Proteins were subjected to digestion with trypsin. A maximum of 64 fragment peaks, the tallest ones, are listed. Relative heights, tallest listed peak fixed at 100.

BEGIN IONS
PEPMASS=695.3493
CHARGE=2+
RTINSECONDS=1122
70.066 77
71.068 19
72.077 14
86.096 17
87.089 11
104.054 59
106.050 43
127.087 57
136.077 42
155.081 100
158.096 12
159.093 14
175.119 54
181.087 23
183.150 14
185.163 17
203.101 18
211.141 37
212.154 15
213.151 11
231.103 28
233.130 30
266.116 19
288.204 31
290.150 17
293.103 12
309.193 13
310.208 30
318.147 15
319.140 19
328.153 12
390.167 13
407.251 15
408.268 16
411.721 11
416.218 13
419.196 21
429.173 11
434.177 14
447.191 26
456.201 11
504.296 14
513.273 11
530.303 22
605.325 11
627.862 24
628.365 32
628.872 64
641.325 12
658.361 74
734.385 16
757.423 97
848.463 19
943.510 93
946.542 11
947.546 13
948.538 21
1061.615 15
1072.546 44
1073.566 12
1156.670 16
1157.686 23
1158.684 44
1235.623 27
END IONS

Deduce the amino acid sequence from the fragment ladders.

A precursor at m/z 695.3493 with charge 2+ means a neutral mass of 1388.684 Da.

Reading the y ions from the C-terminus, with water plus a proton (19.018) as the start:
y1 175.119: +156.101 = R
y2 288.204: +113.085 = L/I
y4 530.303: +242.099 = a gap, perhaps N + Q
y5 658.361: +128.058 = Q
y6 757.423: +99.062 = V
y7 943.510: +186.087 = W
y8 1072.546: +129.036 = E
y9 1235.623: +163.077 = Y
Last y ion to whole peptide (MH+): 154.07 = a gap, perhaps G + P

Here is the b series, read from the N-terminus and starting from a proton (1.007):
b2 155.081: +154.074 = a gap, perhaps G + P
b3 318.147: +163.066 = Y
b4 447.191: +129.044 = E

That gives <154.074>YEWVQ<242.099>LR; these steps do not settle the rest. Leu and Ile weigh the same, so both are written L.

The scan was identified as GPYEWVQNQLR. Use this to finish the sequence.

Gap 154.074 -> GP (154.074)
Gap 242.099 -> NQ (242.102)
The peptide's calculated mass is 1388.684 Da.

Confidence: near certain
Ions assigned:
ion	m/z
y1	175.119
y2	288.204
y4	530.303
y5	658.361
y6	757.423
y7	943.510
y8	1072.546
y9	1235.623
b2	155.081
b3	318.147
b4	447.191
y1-NH3	158.096
y4-NH3	513.273
y5-NH3	641.325
b4-H2O	429.173
a2	127.087
a3	290.150
a4	419.196
PYE internal	390.167
imm. P	70.066
imm. L/I	86.096
imm. Y	136.077
imm. W	159.093
y8 M+1	1073.566